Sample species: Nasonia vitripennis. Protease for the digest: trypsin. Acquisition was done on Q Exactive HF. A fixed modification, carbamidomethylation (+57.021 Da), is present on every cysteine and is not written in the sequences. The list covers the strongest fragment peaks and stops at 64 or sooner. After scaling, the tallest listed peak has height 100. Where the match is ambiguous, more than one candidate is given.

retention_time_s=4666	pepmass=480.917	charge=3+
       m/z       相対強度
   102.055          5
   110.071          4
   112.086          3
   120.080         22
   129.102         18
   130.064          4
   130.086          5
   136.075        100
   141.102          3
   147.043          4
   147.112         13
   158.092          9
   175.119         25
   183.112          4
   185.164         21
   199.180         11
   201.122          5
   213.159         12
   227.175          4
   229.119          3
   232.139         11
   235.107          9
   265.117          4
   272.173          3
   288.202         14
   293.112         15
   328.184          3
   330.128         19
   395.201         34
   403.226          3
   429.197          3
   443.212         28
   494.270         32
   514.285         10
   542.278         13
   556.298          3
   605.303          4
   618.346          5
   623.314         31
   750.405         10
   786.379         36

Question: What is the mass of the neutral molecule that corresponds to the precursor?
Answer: Multiplying (m/z − 1.00728) by 3 gives a neutral mass of 1439.729 Da.

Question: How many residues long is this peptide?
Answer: 12 residues.

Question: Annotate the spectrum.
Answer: 175.12 -> y(1); 232.14 -> y(2); 395.20 -> y(3); 494.27 -> y(4); 623.31 -> y(5); 786.38 -> y(6); 213.16 -> b(2); 328.18 -> b(3); 443.21 -> b(4); 542.28 -> b(5); 158.09 -> y(1)-NH3; 605.30 -> y(5)-H2O; 185.16 -> a(2); 514.29 -> a(5); 201.12 -> internal EV-CO; 229.12 -> internal EV; 265.12 -> internal YE-CO; 293.11 -> internal YE; 330.13 -> internal VDD; 429.20 -> internal VDDV; 102.06 -> Imm-E; 112.09 -> Imm-R-NH3; 136.08 -> Imm-Y

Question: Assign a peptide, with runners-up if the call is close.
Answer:
1) LVDDVIYEVYGR, very high, 99%

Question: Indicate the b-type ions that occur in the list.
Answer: b2, b3, b4 and b5.